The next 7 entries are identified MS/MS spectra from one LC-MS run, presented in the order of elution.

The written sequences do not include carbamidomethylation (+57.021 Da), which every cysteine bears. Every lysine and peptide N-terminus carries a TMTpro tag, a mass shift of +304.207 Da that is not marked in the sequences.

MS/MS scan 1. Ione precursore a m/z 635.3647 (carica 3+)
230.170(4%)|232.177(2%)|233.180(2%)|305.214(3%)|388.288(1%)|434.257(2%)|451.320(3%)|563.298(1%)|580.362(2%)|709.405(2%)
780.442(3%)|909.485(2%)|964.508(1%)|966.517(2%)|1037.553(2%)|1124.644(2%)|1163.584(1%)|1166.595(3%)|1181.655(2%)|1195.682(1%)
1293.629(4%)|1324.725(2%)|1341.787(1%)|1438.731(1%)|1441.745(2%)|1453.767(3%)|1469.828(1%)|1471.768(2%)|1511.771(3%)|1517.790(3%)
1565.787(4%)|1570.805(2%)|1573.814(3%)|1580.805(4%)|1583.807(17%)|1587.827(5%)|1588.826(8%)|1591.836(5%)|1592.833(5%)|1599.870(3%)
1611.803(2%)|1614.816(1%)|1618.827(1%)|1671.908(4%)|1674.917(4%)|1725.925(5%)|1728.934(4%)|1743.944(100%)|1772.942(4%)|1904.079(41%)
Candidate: EEKEAEEK
Reliability: highly likely
Peak assignments: precursor (1904.079) | y4 (780.442) | b7 (1453.767) | y1 (451.320) | whole tag (305.214) | b6 (1324.725) | y2 (580.362) | b4 (1124.644) | y3 (709.405) | y5 (909.485) | b1 (434.257) | b5 (1195.682) | y6 (1341.787) | b2 (563.298)

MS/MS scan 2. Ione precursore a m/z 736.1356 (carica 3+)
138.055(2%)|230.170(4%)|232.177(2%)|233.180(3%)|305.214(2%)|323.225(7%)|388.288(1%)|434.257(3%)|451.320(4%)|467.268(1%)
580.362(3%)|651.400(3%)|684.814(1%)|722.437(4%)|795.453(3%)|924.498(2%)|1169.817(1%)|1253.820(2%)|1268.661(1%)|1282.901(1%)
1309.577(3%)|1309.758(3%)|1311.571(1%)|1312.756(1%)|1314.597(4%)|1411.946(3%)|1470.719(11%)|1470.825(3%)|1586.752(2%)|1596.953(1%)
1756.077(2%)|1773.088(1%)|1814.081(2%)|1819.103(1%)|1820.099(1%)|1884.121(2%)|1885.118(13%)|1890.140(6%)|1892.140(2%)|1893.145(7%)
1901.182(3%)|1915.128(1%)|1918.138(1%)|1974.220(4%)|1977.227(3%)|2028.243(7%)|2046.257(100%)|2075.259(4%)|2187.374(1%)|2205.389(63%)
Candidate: KKLEGSAEK
Reliability: highly likely
Peak assignments: y1 (451.320) | b4 (1411.946) | y3 (651.400) | y5 (795.453) | y2 (580.362) | whole tag (305.214) | b8 (1756.077) | y6 (924.498) | b3 (1282.901) | b2 (1169.817)

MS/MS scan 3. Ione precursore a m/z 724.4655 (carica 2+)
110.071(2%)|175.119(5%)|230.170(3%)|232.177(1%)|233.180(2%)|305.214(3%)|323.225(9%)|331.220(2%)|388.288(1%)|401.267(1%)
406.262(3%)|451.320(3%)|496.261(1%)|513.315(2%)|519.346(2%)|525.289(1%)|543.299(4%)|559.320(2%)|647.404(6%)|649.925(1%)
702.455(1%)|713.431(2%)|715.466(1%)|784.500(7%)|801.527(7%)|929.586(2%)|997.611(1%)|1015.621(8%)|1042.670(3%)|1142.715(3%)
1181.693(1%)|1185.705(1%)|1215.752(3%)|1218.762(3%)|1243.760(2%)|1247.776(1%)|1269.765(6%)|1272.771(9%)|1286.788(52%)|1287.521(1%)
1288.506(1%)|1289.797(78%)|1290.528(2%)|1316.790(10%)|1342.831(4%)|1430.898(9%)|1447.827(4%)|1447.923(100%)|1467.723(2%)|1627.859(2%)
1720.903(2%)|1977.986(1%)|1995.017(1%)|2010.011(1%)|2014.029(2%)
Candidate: TIQPPRK
Reliability: highly likely
Peak assignments: precursor (1447.923) | y4 (801.527) | y4-NH3 (784.500) | b3 (647.404) | b1 (406.262) | whole tag (305.214) | y1 (451.320) | y6 (1042.670) | b2 (519.346) | y5 (929.586) | precursor-H2O++ (715.466) | y4++ (401.267) | b6 (997.611)

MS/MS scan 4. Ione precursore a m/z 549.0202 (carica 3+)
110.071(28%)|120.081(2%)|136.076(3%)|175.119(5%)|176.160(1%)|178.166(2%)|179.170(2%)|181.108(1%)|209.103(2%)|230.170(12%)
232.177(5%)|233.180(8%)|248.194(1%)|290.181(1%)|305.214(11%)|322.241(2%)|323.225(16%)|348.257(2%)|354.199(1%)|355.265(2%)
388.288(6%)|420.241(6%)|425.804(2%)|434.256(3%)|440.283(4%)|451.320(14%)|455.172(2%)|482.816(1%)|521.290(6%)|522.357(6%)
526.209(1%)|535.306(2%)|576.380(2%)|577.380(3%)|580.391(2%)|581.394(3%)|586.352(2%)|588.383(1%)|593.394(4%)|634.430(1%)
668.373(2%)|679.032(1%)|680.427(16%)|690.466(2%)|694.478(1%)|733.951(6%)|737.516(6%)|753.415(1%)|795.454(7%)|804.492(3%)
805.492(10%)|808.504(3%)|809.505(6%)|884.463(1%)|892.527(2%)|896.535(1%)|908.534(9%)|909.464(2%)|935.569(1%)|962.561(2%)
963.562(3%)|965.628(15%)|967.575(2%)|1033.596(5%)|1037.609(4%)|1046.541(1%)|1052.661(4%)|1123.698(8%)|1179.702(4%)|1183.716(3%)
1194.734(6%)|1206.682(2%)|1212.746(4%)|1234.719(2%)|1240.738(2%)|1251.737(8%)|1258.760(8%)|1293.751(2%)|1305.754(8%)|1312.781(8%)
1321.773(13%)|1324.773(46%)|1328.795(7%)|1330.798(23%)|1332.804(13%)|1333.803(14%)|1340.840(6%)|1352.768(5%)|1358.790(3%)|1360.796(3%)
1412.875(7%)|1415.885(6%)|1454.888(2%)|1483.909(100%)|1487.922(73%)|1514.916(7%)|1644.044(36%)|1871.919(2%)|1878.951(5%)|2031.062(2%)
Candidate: KLDSAAK
Reliability: highly likely
Peak assignments: y4 (680.427) | b3 (965.628) | y1 (451.320) | whole tag (305.214) | y6 (908.534) | b5 (1123.698) | y5 (795.454) | y2 (522.357) | b6 (1194.734) | b1 (737.516) | b4 (1052.661) | y3 (593.394) | b2++ (425.804)

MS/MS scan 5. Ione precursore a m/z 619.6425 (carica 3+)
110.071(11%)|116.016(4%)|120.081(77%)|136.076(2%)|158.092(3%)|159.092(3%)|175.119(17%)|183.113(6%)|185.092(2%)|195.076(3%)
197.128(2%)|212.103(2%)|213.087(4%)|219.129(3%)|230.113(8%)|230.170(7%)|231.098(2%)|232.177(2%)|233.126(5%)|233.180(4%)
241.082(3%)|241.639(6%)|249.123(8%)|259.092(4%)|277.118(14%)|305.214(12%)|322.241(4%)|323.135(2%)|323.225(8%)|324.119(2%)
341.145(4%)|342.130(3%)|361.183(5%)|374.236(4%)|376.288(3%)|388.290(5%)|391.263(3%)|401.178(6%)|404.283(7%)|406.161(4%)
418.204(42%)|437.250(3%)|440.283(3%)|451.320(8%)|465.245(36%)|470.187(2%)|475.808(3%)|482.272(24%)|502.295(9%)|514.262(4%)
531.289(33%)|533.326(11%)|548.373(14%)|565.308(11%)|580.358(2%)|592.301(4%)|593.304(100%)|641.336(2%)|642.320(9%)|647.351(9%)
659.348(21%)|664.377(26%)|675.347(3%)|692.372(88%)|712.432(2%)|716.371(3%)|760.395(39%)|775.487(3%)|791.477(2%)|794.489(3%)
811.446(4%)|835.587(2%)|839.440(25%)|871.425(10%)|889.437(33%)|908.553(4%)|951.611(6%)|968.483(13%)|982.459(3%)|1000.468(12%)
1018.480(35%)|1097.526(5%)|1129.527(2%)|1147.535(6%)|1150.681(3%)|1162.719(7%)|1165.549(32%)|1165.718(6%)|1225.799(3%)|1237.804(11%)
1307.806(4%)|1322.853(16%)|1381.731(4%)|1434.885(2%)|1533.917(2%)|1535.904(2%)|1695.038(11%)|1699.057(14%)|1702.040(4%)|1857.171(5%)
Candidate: CQVFEETQIGGER
Reliability: almost certain
Peak assignments: b2 (593.304) | b3 (692.372) | imm(F) (120.081) | y4 (418.204) | y7 (760.395) | b1 (465.245) | y9 (1018.480) | y8 (889.437) | y5 (531.289) | y10 (1165.549) | a3 (664.377) | b4 (839.440) | y6 (659.348) | y1 (175.119) | FE internal (277.118) | b5 (968.483) | y9-H2O (1000.468) | whole tag (305.214) | a2 (565.308) | y8-H2O (871.425) | y6-NH3 (642.320) | TQ internal (230.113) | FE-CO internal (249.123) | y4-NH3 (401.178) | y10-H2O (1147.535) | y3 (361.183) | b6 (1097.526) | EE internal (259.092) | a4 (811.446) | ET-H2O internal (213.087) | y5-NH3 (514.262) | FEE internal (406.161) | b3-NH3 (675.347) | EE-H2O internal (241.082) | a1 (437.250) | y1-NH3 (158.092) | ET internal (231.098) | y6-H2O (641.336) | TQ-H2O internal (212.103)

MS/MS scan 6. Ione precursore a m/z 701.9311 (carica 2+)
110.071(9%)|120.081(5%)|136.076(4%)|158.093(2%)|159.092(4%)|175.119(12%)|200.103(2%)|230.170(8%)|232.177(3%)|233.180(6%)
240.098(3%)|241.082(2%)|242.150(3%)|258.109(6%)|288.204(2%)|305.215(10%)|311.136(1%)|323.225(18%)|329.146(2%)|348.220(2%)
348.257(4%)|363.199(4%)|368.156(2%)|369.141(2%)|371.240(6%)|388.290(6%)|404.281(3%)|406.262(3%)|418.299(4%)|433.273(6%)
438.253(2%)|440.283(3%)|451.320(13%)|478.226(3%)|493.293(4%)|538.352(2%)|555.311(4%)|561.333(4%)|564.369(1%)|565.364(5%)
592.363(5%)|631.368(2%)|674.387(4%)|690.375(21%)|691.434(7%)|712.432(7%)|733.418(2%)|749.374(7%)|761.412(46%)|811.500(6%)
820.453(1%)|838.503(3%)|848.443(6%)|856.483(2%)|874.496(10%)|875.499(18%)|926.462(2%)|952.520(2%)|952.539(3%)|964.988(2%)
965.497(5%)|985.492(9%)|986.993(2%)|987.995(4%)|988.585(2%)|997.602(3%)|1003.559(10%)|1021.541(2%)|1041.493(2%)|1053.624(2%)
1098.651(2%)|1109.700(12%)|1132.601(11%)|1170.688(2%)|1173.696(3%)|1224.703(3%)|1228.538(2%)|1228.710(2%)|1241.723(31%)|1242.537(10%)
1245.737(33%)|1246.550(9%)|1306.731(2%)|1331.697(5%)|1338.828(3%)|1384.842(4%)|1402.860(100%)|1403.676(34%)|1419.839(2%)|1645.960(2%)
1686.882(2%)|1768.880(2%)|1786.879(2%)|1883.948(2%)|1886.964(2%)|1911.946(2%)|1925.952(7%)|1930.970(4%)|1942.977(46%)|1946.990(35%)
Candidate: TSVVFNK
Reliability: highly likely
Peak assignments: precursor (1402.860) | y1 (451.320) | whole tag (305.215) | b4 (691.434) | y3 (712.432) | y4 (811.500) | y2 (565.364) | imm(F) (120.081) | b3 (592.363) | b2 (493.293) | b6 (952.539) | y6 (997.602) | b1 (406.262) | b5 (838.503) | a3 (564.369)

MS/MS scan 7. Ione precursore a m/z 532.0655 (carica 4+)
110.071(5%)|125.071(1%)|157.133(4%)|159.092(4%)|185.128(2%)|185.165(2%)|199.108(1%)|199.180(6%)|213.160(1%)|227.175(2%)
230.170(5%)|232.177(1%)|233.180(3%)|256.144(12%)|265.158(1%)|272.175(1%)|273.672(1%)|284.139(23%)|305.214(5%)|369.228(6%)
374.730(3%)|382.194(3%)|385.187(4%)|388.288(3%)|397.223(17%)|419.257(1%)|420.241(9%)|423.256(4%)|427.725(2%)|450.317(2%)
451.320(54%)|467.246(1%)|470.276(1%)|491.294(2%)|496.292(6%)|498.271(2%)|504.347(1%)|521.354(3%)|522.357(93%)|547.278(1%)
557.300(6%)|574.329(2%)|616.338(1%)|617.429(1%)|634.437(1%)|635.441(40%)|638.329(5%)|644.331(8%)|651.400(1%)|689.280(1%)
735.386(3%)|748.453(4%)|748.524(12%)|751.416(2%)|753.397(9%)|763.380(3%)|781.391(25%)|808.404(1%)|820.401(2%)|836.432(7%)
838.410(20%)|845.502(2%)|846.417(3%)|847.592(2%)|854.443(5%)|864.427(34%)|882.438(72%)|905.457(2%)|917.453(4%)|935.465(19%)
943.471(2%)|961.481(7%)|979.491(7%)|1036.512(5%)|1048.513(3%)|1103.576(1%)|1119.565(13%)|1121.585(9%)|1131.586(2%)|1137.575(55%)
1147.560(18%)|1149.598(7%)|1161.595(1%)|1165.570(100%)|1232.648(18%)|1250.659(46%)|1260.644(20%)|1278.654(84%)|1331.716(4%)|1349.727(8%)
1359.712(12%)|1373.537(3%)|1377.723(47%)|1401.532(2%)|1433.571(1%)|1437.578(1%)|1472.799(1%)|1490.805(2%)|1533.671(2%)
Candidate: DHSHTPWIVIIAK
Reliability: almost certain
Peak assignments: b7 (1165.570) | y2 (522.357) | b8 (1278.654) | b5 (882.438) | a7 (1137.575) | y1 (451.320) | b9 (1377.723) | a8 (1250.659) | y3 (635.441) | b5-H2O (864.427) | b4 (781.391) | PW internal (284.139) | b8-H2O (1260.644) | b7-H2O (1147.560) | PWI internal (397.223) | PW-CO internal (256.144) | b9-H2O (1359.712) | y4 (748.524) | b1 (420.241) | a4 (753.397) | a9 (1349.727) | b3 (644.331) | b6 (979.491) | b6-H2O (961.481) | b2 (557.300) | II-CO internal (199.180) | PWIV internal (496.292) | whole tag (305.214) | a5 (854.443) | imm(H) (110.071) | IA-CO internal (157.133) | TPW internal (385.187) | imm(W) (159.092) | b4-H2O (763.380) | b4-H2O++ (382.194) | b10 (1490.805) | IV-CO internal (185.165) | IA internal (185.128) | II internal (227.175) | TPWI internal (498.271) | y5 (847.592) | a3 (616.338) | IV internal (213.160) | y2-H2O (504.347) | TP internal (199.108) | y3-H2O (617.429) | b10-H2O (1472.799)

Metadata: Sample: Rattus norvegicus. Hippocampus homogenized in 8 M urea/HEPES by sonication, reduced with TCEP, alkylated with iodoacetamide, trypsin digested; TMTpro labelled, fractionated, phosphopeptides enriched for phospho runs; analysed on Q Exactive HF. The sample: material: hippocampus; time: aged (70 weeks old at start); tmt mix: ethanol gavage and water gavage rats; fraction: 15. Enzymatic digestion was performed using trypsin. Instrument of acquisition: Q Exactive HF.